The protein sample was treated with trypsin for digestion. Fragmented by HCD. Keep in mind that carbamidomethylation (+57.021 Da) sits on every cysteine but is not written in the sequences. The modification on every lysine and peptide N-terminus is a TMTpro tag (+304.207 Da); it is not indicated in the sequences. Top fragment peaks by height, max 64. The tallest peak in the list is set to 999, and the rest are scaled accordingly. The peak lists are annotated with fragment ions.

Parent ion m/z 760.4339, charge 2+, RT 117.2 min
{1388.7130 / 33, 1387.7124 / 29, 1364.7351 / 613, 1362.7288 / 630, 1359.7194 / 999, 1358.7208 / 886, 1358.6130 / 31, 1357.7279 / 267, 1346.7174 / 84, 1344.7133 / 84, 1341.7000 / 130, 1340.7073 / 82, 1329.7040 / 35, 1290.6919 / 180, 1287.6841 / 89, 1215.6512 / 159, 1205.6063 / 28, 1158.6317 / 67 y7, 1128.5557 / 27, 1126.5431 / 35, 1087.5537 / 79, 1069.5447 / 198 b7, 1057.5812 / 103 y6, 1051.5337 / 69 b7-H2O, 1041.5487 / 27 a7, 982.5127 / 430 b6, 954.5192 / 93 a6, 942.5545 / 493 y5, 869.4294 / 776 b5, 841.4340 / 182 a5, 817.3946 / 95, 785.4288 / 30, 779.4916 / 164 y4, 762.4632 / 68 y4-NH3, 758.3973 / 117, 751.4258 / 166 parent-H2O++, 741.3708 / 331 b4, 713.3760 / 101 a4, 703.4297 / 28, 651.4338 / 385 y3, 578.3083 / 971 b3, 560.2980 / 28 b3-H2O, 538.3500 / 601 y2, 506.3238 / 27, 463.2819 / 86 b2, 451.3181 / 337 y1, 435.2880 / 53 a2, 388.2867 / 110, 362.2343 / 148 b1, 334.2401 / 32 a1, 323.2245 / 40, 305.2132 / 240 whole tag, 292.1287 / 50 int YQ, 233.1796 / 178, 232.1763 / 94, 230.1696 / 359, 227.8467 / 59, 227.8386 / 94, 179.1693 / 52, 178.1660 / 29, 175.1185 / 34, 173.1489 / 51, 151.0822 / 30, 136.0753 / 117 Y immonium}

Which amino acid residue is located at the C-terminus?
Lysine (K).

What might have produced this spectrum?
GTDYQLSK (very high, 99%)

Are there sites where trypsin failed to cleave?
There are none.

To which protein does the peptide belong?
Tyrosine--tRNA ligase, cytoplasmic (YARS1, P54577), residues 120 to 127.

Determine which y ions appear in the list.
y1, y2, y3, y4, y5, y6 and y7.